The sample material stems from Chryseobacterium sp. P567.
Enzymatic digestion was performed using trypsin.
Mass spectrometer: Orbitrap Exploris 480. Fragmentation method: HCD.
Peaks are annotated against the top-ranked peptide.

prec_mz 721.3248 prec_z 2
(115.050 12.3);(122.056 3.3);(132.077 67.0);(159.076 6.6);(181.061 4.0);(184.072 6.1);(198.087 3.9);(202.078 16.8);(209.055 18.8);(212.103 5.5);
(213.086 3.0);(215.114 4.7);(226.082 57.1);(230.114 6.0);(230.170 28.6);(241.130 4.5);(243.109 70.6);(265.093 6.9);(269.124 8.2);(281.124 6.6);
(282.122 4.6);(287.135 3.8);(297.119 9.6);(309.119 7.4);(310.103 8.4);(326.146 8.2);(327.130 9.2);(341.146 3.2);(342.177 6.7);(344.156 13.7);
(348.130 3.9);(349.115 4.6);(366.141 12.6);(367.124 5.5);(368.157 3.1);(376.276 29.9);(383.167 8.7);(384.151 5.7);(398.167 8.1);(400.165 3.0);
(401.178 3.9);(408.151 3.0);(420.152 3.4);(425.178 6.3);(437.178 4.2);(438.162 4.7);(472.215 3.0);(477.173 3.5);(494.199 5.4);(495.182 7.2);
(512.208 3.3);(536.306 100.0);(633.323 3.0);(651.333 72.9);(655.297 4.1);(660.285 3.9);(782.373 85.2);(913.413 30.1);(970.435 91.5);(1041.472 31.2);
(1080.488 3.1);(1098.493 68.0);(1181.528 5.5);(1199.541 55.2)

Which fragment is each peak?
ion	m/z
y1	376.276
y2	536.306
y3	651.333
y4	782.373
y5	913.413
y6	970.435
y7	1041.472
y8	1098.493
y9	1199.541
b2	243.109
b3	344.156
b4	401.178
b5	472.215
y3-H2O	633.323
y8-H2O	1080.488
y9-H2O	1181.528
y10-H2O++	655.297
b2-NH3	226.082
b3-H2O	326.146
b3-NH3	327.130
b4-H2O	383.167
b4-NH3	384.151
b6-NH3	512.208
a2	215.114
internal TG	159.076
internal QT-H2O	212.103
internal QT	230.114
internal QTG-H2O	269.124
internal QTG	287.135
intact tag	230.170

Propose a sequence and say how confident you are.
NQTGAGMMDC[+57.0215]K[+229.1629]
Estimated probability: 99%

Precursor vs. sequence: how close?
A theoretical m/z of 721.3254 puts the error at -0.8 ppm.